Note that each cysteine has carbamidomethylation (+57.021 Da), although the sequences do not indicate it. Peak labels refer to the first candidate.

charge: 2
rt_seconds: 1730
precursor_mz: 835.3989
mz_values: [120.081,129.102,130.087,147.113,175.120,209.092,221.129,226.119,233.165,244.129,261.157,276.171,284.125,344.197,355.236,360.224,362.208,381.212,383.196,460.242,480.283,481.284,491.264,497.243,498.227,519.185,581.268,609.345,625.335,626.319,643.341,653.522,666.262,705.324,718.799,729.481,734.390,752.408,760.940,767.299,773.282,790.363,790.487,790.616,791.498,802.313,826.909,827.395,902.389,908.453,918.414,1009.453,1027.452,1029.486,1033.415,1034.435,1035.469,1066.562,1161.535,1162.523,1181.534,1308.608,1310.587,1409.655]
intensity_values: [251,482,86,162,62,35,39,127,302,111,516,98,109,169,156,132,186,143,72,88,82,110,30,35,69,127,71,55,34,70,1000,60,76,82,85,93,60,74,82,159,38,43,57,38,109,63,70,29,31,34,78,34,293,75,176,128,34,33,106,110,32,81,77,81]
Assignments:
- 147.113: y_1 +K
- 360.224: y_3 +VN
- 643.341: y_6 +PGE
- 918.414: y_8 +CD
- 1033.415: y_9 +D
- 1161.535: y_10 +K
- 581.268: y_10^2
- 1308.608: y_11 +F
- 261.157: b_2 +FL
- 362.208: b_3 +T
- 752.408: b_6 +FKD
- 1027.452: b_8 +CD
- 1181.534: b_10 +PG
- 1310.587: b_11 +E
- 1409.655: b_12 +V
- 705.324: b_12^2
- 129.102: y_1-H2O
- 130.087: y_1-NH3
- 244.129: y_2-NH3
- 625.335: y_6-H2O
- 626.319: y_6-NH3
- 344.197: b_3-H2O
- 491.264: b_4-H2O
- 734.390: b_6-H2O
- 1009.453: b_8-H2O
- 233.165: a_2
- 276.171: internal-FK
- 284.125: internal-PGE
- 383.196: internal-PGEV
- 519.185: internal-KDCD
- 120.081: Imm-F
ID: FLTFKDCDPGEVNK (almost certain, 99%)
Modified residues: only the fixed ones
Elemental formula: C74H112N18O24S
Theoretical neutral mass: 1668.7818 Da
Mass error: +0.9 ppm
Share of listed intensity explained: 68%
Bond coverage: 10 of 13

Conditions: Sample from Homo sapiens. Sample conditions: strain: HEK293T; material: cells; treatment: paclitaxel (mitotic arrest); time: mitosis; medium: DMEM with 10% fetal bovine serum; extract: anti-FLAG immunoprecipitation, in-gel digest. enzyme=trypsin. Spectra from Q Exactive HF, fragmentation method HCD.